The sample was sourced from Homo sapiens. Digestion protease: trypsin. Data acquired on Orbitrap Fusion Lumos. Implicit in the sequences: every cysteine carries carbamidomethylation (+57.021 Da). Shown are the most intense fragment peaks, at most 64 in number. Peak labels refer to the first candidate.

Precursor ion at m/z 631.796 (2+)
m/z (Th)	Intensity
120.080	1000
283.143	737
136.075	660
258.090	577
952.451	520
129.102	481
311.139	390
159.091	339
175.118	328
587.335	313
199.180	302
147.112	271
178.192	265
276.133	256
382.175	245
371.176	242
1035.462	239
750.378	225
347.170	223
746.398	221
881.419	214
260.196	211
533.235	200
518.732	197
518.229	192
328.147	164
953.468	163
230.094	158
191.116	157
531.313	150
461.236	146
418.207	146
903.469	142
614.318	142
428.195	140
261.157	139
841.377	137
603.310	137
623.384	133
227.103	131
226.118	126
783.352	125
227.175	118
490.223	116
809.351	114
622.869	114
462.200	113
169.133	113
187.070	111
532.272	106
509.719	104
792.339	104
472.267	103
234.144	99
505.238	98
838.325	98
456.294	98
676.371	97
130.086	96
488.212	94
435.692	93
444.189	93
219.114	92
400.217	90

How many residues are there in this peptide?
Peptide length = 11 residues.

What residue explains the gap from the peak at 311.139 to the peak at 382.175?
For a gap of 71.036, the match is alanine (A), with residue mass 71.037.

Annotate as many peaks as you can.
147.11 y1, 261.16 y2, 461.24 y4, 532.27 y5, 603.31 y6, 750.38 y7, 881.42 y8, 952.45 y9, 311.14 b2, 382.18 b3, 129.10 y1-H2O, 130.09 y1-NH3, 283.14 a2, 120.08 imm(F), 136.08 imm(Y)

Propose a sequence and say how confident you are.
FYAMFAAAENK
Posterior probability: 0.99

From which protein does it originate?
ATP-binding cassette sub-family C member 5 (ABCC5, O15440), residues 1422 to 1432.